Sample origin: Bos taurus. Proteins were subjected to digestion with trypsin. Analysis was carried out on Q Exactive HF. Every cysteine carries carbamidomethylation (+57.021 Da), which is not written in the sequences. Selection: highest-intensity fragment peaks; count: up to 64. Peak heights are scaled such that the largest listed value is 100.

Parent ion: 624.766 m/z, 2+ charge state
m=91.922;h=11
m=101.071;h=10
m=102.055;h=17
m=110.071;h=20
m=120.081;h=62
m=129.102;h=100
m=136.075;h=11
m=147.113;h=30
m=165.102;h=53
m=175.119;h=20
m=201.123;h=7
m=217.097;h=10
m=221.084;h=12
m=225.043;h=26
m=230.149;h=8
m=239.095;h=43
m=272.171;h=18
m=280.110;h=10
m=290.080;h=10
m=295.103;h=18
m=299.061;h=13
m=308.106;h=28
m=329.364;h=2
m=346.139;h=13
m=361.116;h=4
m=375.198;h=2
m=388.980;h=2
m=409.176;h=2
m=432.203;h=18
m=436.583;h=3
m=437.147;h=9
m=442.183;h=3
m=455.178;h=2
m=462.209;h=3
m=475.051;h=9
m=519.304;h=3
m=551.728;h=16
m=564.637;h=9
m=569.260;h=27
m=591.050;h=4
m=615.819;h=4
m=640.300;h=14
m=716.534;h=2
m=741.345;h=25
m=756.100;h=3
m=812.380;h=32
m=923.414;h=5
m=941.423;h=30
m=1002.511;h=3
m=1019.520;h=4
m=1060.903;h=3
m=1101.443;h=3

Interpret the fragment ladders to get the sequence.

In neutral form, the 2+ precursor at m/z 624.766 has a mass of 1247.517 Da.

y series, read from the C-terminus, beginning at water plus a proton (19.018):
y1 175.119: +156.101 = R
y2 272.171: +97.052 = P
y3 432.203: +160.032 = C(+57.02)
y4 569.260: +137.057 = H
y5 640.300: +71.040 = A
y6 741.345: +101.045 = T
y7 812.380: +71.035 = A
y8 941.423: +129.043 = E
y9 1101.443: +160.020 = C(+57.02)
Step from the last y ion to MH+: 147.08 = F

Take a proton (1.007) as the start and read the b series from the N-terminus:
b2 308.106: +307.099 = a gap that could be C(+57.02) + F
b3 437.147: +129.041 = E

Match: FCEATAHCPR, calculated mass 1247.518 Da.

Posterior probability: 99%
Matched peaks:
m/z 120.081: imm F
m/z 812.380: y7
m/z 941.423: y8
m/z 308.106: b2
m/z 569.260: y4
m/z 741.345: y6
m/z 110.071: imm H
m/z 175.119: y1
m/z 432.203: y3
m/z 272.171: y2
m/z 102.055: imm E
m/z 640.300: y5
m/z 290.080: int CE
m/z 280.110: a2
m/z 437.147: b3
m/z 923.414: y8-H2O
m/z 361.116: int CEA
m/z 1101.443: y9
m/z 462.209: y8-H2O++